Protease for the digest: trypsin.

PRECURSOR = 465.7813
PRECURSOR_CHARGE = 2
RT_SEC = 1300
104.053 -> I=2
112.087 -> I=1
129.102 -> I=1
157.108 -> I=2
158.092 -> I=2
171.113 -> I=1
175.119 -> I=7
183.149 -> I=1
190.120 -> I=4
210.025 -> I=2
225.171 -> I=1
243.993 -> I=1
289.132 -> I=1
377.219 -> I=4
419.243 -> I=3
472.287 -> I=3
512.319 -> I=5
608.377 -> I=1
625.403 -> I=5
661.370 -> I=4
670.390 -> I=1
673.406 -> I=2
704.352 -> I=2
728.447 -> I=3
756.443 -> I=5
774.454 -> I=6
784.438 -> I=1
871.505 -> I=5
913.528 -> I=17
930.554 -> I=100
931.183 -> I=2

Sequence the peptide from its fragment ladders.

Taking the precursor at m/z 465.7813 with its charge of 2+, we get a neutral mass of 929.548 Da.

y series, C-terminal residue first, counted from water plus a proton (19.018):
y1 175.119: +156.101 = R
y3 419.243: +244.124 = a gap (could be F + P, or L/I + M, in either order)
y5 661.370: +242.127 = a gap (could be E + L/I, or K + N, in either order)
y6 774.454: +113.084 = L/I
From the last y ion up to MH+: 156.10 = R

The b series goes from the N-terminus, and its starting value is a proton (1.007):
b? 512.319: +511.312 = a gap, not read here
b? 625.403: +113.084 = L/I
b? 756.443: +131.040 = M
Delta mass, final b ion to full peptide (MH+ minus water): 156.10 = R

These singly charged ions give only part of the sequence: RL{242.127}LMR. Each L may be isoleucine.

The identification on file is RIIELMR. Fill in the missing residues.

242.127 = IE (calculated 242.127)
Its calculated mass is 929.548 Da, and the precursor gives 929.548.

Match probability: 0.99
Matched peaks: 930.554 [p] | 175.119 [y1] | 774.454 [y6] | 756.443 [b6] | 625.403 [b5] | 512.319 [b4] | 661.370 [y5] | 728.447 [a6] | 419.243 [y3] | 104.053 [Imm-M] | 158.092 [y1-NH3] | 157.108 [y1-H2O] | 112.087 [Imm-R-NH3] | 289.132 [y2-NH3] | 608.377 [b5-NH3]